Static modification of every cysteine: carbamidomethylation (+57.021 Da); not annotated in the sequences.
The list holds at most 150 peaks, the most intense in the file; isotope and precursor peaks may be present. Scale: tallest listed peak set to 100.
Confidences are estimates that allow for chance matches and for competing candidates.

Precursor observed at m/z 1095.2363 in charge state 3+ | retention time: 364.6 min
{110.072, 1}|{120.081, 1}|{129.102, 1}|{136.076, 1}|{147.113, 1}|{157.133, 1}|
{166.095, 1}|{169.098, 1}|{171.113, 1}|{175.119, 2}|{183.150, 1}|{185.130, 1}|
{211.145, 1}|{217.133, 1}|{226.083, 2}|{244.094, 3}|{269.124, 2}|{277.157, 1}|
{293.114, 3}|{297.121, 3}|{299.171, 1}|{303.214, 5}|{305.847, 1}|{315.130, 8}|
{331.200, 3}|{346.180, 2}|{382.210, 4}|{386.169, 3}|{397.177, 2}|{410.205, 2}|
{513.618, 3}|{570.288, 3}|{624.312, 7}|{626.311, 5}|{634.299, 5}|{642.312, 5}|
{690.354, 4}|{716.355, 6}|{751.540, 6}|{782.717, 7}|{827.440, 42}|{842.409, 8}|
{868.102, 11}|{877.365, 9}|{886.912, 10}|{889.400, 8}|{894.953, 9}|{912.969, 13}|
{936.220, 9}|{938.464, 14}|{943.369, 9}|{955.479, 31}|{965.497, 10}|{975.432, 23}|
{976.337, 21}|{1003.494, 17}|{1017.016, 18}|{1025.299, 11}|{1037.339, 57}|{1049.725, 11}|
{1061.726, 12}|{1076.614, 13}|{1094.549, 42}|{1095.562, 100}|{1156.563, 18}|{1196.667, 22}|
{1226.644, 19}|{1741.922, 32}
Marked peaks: y1 = 175.119 | b2-H2O = 226.083 | b2 = 244.094 | b3-H2O = 297.121 | internal NAL = 299.171 | y2 = 303.214 | b3 = 315.130 | b4-H2O = 410.205 | b6 = 570.288 | y7 = 827.440 | y8-NH3 = 938.464 | y10 = 1196.667 | y15 = 1741.922
Interpretation: ENALAAATEATCILLSIDETIKQPTPNDKR (confidence 90%)
Mods: only the fixed ones
Calculated mass: 3282.6766 Da
Mass error: +3.2 ppm
Species: Toxoplasma gondii
Observed mass: 3282.687 Da
Residues the ladder does not order: E1-N2, L4-A6, A7-L15, S16-T20, I21-Q23, P24-D28

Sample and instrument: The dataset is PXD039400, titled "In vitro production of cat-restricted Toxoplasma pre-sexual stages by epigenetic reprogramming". Organisms in this study: Homo sapiens and Toxoplasma gondii RH. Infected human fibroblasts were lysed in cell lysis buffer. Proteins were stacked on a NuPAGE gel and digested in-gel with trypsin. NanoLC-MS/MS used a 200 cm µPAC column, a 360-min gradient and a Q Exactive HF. Recorded for this sample: strain: RH AP2XII-1 mAID / AP2XI-2 mAID; material: infected human foreskin fibroblast cells; genotype: AP2XII-1 and AP2XI-2 conditional double knockdown (auxin-inducible degron); treatment: indole-3-acetic acid (AP2 depletion); time: 48 h; medium: DMEM with 10% fetal bovine serum. The sample was digested using trypsin. The spectra were recorded on Q Exactive HF.